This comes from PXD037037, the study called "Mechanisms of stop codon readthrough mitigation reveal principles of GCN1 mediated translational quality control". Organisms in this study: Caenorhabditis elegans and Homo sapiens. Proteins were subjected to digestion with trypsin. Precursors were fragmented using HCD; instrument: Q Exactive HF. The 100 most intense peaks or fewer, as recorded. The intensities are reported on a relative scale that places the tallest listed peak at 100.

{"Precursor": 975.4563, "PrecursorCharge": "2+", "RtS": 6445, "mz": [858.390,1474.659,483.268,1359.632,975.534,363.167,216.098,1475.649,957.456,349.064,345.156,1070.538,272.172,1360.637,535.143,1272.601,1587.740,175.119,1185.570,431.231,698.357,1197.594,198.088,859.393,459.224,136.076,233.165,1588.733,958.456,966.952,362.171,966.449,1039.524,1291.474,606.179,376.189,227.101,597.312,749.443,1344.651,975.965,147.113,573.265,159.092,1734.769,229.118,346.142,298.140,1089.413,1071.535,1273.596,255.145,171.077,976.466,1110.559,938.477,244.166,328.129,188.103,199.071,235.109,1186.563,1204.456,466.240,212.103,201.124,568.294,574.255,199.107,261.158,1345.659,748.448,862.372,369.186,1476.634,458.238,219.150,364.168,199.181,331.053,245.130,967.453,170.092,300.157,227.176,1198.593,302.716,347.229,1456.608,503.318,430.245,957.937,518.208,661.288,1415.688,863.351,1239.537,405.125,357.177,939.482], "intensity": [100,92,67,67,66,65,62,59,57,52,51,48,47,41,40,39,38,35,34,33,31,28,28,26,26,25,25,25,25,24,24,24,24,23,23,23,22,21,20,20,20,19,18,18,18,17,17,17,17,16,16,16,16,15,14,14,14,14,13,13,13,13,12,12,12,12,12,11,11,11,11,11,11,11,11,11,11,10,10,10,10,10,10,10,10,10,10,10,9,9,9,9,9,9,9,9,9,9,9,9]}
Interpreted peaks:
175.119 y1
188.103 a2
198.088 b2-H2O
199.071 b2-NH3
201.124 ID-CO internal
212.103 NP internal
216.098 b2
229.118 ID internal
233.165 FI-CO internal
235.109 SF internal
255.145 y2-NH3
261.158 FI internal
272.172 y2
345.156 b3-H2O
346.142 b3-NH3
363.167 b3
364.168 b3 iso1
369.186 y3-NH3
376.189 FID internal
405.125 DSSD internal
458.238 b4-H2O
459.224 b4-NH3
466.240 y4-NH3
483.268 y4
573.265 b5-H2O
574.255 b5-NH3
597.312 y5
661.288 b6-NH3
698.357 y6
858.390 y7
859.393 y7 iso1
957.456 y8
958.456 y8 iso1
966.449 precursor-H2O++
966.952 precursor-H2O++ iso1
967.453 precursor-H2O++ iso2
1070.538 y9
1071.535 y9 iso1
1185.570 y10
1186.563 y10 iso1
1272.601 y11
1273.596 y11 iso1
1359.632 y12
1360.637 y12 iso1
1474.659 y13
1587.740 y14
1588.733 y14 iso1
Match: QSFIDSSDLVC[Carbamidomethyl]TNPNPR, 99%
Modifications: carbamidomethylation on C11
Mass error: +1.6 ppm
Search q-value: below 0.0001
Protein: Phosphatidic acid phosphatase type 2/haloperoxidase domain-containing protein (plpp-1.3, Q19403)
Species: Caenorhabditis elegans
Measured neutral mass: 1948.898 Da
Order taken from the database: Q1-S2, P14-N15